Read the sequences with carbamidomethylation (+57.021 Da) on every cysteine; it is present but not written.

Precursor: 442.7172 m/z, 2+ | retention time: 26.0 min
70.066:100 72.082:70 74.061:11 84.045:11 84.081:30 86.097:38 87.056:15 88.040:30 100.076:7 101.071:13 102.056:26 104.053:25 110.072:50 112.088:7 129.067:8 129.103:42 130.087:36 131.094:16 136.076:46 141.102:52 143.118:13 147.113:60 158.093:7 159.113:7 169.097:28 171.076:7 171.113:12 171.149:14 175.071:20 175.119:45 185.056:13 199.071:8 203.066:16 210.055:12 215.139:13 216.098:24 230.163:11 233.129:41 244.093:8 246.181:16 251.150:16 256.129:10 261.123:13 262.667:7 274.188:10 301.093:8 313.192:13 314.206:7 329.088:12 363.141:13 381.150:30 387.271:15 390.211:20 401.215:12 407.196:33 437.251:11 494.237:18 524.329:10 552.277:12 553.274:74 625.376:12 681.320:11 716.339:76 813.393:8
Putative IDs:
1. APYYNTR [secure, 99%]
Elemental formula: C40H57N11O12; Error: +1.2 ppm; Cleavages seen: 5 of 6; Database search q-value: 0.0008; Protein's organism: Caenorhabditis elegans
Identified fragments: 70.066 = Imm-P, 716.339 = y5, 553.274 = y4, 141.102 = a2, 136.076 = Imm-Y, 175.119 = y1, 407.196 = y6++, 169.097 = b2, 390.211 = y3, 87.056 = Imm-N, 74.061 = Imm-T, 813.393 = y6, 112.088 = Imm-R-NH3, 158.093 = y1-NH3

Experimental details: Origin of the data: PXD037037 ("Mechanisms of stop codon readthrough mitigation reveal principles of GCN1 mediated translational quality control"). The study covers Caenorhabditis elegans and Homo sapiens. Digest: trypsin. Recorded with HCD fragmentation (instrument: Q Exactive HF).